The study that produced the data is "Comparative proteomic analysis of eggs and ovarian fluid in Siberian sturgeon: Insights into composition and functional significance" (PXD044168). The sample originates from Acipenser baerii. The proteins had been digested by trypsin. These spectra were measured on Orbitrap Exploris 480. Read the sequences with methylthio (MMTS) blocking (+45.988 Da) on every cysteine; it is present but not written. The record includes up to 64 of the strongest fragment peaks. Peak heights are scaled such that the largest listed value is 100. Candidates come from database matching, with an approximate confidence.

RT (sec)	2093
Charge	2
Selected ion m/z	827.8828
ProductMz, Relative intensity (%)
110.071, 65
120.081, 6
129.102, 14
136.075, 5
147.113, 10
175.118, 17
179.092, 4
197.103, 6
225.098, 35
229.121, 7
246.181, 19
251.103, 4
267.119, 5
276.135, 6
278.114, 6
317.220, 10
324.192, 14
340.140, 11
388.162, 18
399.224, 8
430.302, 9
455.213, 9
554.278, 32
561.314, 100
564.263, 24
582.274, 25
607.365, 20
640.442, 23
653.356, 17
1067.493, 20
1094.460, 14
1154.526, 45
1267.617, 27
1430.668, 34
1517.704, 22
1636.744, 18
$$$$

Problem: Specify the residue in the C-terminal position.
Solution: R, that is, arginine.

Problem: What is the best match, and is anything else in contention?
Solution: HSYLSGGYNDPAAFR
ID confidence: high, 99%

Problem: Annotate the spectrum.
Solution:
110.071: imm(H)
120.081: imm(F)
136.075: imm(Y)
175.118: y1
197.103: a2
225.098: b2
251.103: SY internal
278.114: YN internal
388.162: b3
561.314: y5
1067.493: y10
1094.460: b10
1154.526: y11
1267.617: y12
1430.668: y13
1517.704: y14

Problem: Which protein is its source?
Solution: Tumor suppressor candidate 3 (EOD39_5326, A0A444UEM1, Acipenser ruthenus), residues 227 to 241; the same sequence is also encoded elsewhere (other genes: 1).

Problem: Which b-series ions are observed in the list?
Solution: b2, b3 and b10.

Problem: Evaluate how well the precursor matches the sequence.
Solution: theoretical_mz=827.8841; error=-1.5 ppm.